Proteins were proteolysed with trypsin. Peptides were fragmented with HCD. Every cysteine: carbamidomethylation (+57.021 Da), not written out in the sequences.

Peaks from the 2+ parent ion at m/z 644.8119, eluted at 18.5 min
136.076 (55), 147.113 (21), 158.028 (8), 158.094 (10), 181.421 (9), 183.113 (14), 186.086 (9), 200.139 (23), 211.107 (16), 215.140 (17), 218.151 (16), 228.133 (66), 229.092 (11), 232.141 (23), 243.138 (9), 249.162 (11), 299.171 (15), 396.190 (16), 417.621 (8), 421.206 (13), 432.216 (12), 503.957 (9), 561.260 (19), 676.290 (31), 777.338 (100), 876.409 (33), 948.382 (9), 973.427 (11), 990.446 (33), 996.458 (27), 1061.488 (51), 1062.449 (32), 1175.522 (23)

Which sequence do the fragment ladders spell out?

The 2+ precursor at m/z 644.8119 corresponds to a neutral mass of 1287.609 Da.

Stepping through the y ions from the C-terminus, beginning from water plus a proton (19.018):
y2 232.141: +213.123 = a gap, perhaps G + R, or N + V
y4 432.216: +200.075 = a gap, perhaps A + E
y5 561.260: +129.044 = E
y6 676.290: +115.030 = D
y7 777.338: +101.048 = T
y8 876.409: +99.071 = V
y9 990.446: +114.037 = N
y10 1061.488: +71.042 = A
y11 1175.522: +114.034 = N
Between the last y ion and the whole peptide (MH+): 113.09 = L/I

b ions, from the N-terminus, starting at a proton (1.007):
b2 228.133: +227.126 = a gap, perhaps A + R, or L/I + N, or Q + V
b3 299.171: +71.038 = A

That gives LNANVTDE(200.075 Da)(213.123 Da); these steps do not settle the rest. L stands for leucine or isoleucine, which have the same mass.

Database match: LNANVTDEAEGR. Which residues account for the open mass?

200.075: AE, 200.080 by calculation
213.123: GR, 213.123 by calculation
Calculated mass 1287.606 Da; observed 1287.609 Da.

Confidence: 0.99
Assigned peaks:
y2 +GR 232.14
y4 +AE 432.22
y5 +E 561.26
y6 +D 676.29
y7 +T 777.34
y8 +V 876.41
y9 +N 990.45
y10 +A 1061.49
y11 +N 1175.52
b2 +LN 228.13
b3 +A 299.17
y1-NH3 158.09
y9-NH3 973.43
b2-NH3 211.11
b4-NH3 396.19
a2 200.14
internal NA 186.09